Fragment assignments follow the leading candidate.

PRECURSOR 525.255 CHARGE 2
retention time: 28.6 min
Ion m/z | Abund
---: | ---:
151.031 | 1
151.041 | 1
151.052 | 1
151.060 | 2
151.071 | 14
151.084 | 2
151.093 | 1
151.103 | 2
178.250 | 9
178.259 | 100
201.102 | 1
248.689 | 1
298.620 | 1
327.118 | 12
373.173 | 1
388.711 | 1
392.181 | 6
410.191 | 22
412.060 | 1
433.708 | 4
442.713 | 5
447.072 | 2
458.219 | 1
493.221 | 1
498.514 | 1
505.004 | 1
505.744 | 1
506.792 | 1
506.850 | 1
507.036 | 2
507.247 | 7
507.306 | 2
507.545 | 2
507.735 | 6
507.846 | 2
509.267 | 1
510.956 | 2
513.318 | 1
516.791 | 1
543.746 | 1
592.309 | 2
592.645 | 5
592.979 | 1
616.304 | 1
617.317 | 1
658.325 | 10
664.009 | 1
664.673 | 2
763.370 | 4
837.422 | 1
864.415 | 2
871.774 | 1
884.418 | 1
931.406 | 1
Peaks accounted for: 658.325 -> b6, 392.181 -> y3, 442.713 -> b8^2, 433.708 -> b8-18^2, 763.370 -> y6, 864.415 -> y7, 884.418 -> b8
Top candidate: GQTNRTPEF, 0.90
Molecular formula: C44H68N14O16 | Explained intensity: 12% | Bond coverage: 4 of 8 | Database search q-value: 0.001 | From protein: Elongation factor 1-gamma (EEF1G, P26641) | Organism: Homo sapiens | Order taken from the database: G1-Q2, N4-T6, P7-E8

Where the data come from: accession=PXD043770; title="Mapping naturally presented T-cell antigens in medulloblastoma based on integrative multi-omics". Species sampled: Homo sapiens. Experimental condition: material: brain tumor tissue; clinical group: medulloblastoma; extract: HLA class I immunoprecipitation (W6/32). Undigested sample; no protease applied. Measured on Orbitrap Fusion Lumos (CID).